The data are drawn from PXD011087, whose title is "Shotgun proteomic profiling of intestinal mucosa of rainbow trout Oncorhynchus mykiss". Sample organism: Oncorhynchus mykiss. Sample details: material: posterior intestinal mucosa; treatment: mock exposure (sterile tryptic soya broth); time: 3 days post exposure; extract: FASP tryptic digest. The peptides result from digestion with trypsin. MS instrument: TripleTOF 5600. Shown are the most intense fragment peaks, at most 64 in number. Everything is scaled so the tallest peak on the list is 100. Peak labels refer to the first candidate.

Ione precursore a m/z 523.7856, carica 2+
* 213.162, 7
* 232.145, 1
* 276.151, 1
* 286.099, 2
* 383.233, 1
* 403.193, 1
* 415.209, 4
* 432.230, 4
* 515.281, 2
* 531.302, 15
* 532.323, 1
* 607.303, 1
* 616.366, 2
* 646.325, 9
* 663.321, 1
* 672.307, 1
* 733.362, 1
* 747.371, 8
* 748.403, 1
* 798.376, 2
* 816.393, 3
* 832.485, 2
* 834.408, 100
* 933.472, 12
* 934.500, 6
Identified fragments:
* 432.230 = y3 +WAR
* 531.302 = y4 +V
* 646.325 = y5 +D
* 747.371 = y6 +T
* 834.408 = y7 +S
* 933.472 = y8 +V
* 213.162 = b2 +IV
* 415.209 = y3-NH3
* 816.393 = y7-H2O
* 383.233 = b4-H2O
* 515.281 = prec-NH3^2
Ranking:
  IVSTDVWAR, probability 99%
Elemental formula: C47H75N13O14
Monoisotopic mass: 1045.5556 Da
Share of listed intensity explained: 87%